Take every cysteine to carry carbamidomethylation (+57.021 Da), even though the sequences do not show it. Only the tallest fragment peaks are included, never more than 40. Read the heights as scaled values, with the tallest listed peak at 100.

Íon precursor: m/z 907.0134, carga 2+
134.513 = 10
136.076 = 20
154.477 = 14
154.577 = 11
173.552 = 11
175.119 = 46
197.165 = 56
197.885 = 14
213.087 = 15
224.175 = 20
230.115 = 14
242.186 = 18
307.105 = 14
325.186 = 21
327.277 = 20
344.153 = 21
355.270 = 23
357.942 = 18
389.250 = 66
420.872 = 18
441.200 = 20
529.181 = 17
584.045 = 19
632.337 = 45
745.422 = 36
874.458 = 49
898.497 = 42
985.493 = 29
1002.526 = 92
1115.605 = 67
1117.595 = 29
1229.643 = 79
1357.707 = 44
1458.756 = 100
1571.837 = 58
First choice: KILTQNIQEIQDTIR, 99%
Modifications: none
Formula: C78H137N23O26
Matched intensity: 72%
Order not shown by the fragments: K1-I2, Q11-D12, T13-I14
Identified fragments:
175.119: y1
389.250: y3
632.337: y5
745.422: y6
874.458: y7
1002.526: y8
1115.605: y9
1229.643: y10
1357.707: y11
1458.756: y12
1571.837: y13
242.186: b2
355.270: b3
985.493: y8-NH3
224.175: b2-H2O
327.277: a3
898.497: prec-NH3^2
230.115: int(TQ)

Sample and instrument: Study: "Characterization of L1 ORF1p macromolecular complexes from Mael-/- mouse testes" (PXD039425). The analysed material came from Mus musculus. Sample details: strain: C57BL/6; material: testis extract; genotype: Mael knockout; time: 3 months of age; treatment: anti-ORF1p immunoprecipitation; rnase treatment: RNase A, T1 and I. Enzyme used for proteolysis: trypsin. Run on Q Exactive, fragmented with HCD.